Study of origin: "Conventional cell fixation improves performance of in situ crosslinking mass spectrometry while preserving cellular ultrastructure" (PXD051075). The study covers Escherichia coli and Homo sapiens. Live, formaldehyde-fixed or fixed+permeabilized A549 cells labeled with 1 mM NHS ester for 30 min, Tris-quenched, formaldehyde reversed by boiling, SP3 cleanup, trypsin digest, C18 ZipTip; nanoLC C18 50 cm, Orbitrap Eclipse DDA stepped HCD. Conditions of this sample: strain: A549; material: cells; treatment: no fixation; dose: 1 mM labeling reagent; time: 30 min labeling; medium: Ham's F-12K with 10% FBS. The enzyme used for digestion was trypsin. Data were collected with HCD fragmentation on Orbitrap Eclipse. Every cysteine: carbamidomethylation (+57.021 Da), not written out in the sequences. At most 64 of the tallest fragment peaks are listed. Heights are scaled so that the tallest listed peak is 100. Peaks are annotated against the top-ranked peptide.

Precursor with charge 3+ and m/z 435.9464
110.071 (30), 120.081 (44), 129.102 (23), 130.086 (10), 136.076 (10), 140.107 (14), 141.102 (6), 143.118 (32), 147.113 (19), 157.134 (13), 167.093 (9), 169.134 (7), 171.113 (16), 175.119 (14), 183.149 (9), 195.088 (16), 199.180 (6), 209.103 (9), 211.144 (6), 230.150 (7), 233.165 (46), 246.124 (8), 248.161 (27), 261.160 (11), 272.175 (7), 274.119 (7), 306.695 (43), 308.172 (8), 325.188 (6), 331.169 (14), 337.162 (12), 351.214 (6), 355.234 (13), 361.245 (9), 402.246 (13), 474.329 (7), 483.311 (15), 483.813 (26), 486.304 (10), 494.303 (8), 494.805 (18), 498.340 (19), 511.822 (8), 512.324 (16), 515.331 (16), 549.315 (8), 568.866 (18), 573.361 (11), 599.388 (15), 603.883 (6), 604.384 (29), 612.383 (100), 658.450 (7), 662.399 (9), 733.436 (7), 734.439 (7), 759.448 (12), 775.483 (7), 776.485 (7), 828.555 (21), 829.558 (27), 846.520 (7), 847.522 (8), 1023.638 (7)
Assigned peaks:
mz,ion
147.113,y(1) +K
248.161,y(2) +T
361.245,y(3) +L
474.329,y(4) +L
658.450,y(5) +K(+56.03)
828.555,y(7) +GL
483.311,y(8)²⁺ +H
511.822,y(9)²⁺ +G
603.883,y(11)²⁺ +AL
171.113,b(2) +VA
129.102,y(1)-H2O
130.086,y(1)-NH3
230.150,y(2)-H2O
143.118,a(2)
308.172,internal-LGH
355.234,internal-GLK(+56.03)
110.071,Imm-H
Candidate: VALGHGLK(+56.03)LLTK
Chance of being right: 0.90
Alternative assignments: n/a
PTMs: propionylation on K8
Formula: C61H108N16O15
Precursor error: -0.5 ppm
Bond coverage: 10 of 11
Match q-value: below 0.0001
From protein: FACT complex subunit SSRP1 (SSRP1, Q08945)
Taxon: Homo sapiens
Precursor neutral mass: 1304.817 Da
Order taken from the database: G6-L7